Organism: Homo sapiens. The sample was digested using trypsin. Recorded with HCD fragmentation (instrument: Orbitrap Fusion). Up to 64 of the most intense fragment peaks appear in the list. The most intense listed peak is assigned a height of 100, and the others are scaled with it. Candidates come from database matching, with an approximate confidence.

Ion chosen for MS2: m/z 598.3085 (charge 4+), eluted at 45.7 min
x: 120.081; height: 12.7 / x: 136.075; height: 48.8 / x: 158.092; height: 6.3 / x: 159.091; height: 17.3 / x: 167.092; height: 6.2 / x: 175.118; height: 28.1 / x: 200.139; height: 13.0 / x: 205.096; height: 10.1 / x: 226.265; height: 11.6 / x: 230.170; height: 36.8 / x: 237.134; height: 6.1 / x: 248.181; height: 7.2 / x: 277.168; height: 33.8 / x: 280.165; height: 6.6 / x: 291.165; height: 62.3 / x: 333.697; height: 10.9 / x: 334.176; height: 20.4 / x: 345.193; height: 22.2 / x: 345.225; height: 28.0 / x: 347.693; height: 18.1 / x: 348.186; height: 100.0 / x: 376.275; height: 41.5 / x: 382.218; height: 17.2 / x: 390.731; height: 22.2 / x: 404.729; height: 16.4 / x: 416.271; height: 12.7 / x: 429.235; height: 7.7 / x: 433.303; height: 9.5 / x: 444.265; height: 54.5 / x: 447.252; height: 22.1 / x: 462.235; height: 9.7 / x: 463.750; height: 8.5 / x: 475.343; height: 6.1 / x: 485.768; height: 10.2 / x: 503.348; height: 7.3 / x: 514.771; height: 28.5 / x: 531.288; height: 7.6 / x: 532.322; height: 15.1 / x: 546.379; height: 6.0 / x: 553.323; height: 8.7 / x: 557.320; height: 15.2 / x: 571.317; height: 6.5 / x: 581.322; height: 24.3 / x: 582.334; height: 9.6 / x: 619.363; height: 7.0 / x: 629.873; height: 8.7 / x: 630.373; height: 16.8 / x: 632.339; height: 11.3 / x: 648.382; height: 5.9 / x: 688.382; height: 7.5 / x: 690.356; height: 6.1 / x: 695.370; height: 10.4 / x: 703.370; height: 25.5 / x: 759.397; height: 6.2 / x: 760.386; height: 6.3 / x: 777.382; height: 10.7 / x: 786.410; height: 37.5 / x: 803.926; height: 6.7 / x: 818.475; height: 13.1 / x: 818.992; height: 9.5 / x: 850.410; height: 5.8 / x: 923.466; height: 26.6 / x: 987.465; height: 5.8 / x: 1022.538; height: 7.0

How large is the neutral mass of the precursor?
2389.205 Da; that is (m/z − 1.00728) times 4.

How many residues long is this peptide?
Its length is 19 residues.

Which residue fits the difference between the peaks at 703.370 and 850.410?
The observed gap, 147.040, agrees with the residue mass of methionine (M) with oxidation, 147.035.

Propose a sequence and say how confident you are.
[TMT6plex]-DVHNIYGLYVHM[Oxidation]ATADGLR (99%)

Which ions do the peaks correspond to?
136.075 -> immonium Y; 158.092 -> y1-NH3; 175.118 -> y1; 230.170 -> tag ion; 237.134 -> internal VH; 291.165 -> b3^2+; 334.176 -> internal IYG; 345.193 -> b1; 345.225 -> y3; 348.186 -> b4^2+; 404.729 -> b5^2+; 416.271 -> a2; 444.265 -> b2; 514.771 -> b7^2+; 531.288 -> y5; 553.323 -> a3; 571.317 -> b8^2+; 581.322 -> b3; 632.339 -> y6; 695.370 -> b4; 703.370 -> y7; 786.410 -> y8-CH4SO; 850.410 -> y8; 923.466 -> y9-CH4SO; 987.465 -> y9; 1022.538 -> y10-CH4SO

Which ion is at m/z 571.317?
That's b8^2+ at m/z 571.317, in other words the first 8 residues (DVHNIYGL), charge 2+.